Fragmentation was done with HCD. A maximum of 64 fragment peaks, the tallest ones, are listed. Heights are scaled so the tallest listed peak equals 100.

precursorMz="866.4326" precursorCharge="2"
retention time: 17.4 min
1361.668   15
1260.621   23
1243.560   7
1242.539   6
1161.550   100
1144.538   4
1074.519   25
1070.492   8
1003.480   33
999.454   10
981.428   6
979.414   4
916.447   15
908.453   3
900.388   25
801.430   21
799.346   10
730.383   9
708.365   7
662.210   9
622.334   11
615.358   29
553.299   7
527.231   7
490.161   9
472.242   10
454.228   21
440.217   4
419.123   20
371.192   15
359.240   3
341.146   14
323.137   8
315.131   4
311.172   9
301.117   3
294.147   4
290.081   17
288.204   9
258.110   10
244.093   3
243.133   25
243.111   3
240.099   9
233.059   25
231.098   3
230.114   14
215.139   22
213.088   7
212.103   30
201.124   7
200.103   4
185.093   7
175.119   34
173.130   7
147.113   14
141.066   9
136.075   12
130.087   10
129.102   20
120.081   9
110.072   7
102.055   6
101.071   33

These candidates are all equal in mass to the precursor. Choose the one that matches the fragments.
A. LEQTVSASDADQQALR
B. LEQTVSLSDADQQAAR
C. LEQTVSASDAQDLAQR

The peptide is LEQTVSASDADQQALR (A). Ion matches (b and y): 15 for A, 8 for B and 12 for C.

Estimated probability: 99%
Annotation:
| m/z | ion |
|---|---|
| 175.119 | y1 |
| 288.204 | y2 |
| 359.240 | y3 |
| 615.358 | y5 |
| 730.383 | y6 |
| 801.430 | y7 |
| 916.447 | y8 |
| 1003.480 | y9 |
| 1074.519 | y10 |
| 1161.550 | y11 |
| 1260.621 | y12 |
| 1361.668 | y13 |
| 243.133 | b2 |
| 371.192 | b3 |
| 472.242 | b4 |
| 454.228 | b4-H2O |
| 553.299 | b5-H2O |
| 215.139 | a2 |
| 173.130 | internal TV-CO |
| 200.103 | internal QA |
| 201.124 | internal TV |
| 212.103 | internal QT-H2O |
| 230.114 | internal QT |
| 240.099 | internal EQ-H2O |
| 244.093 | internal DQ |
| 258.110 | internal EQ |
| 315.131 | internal ADQ |
| 101.071 | Q immonium |
| 102.055 | E immonium |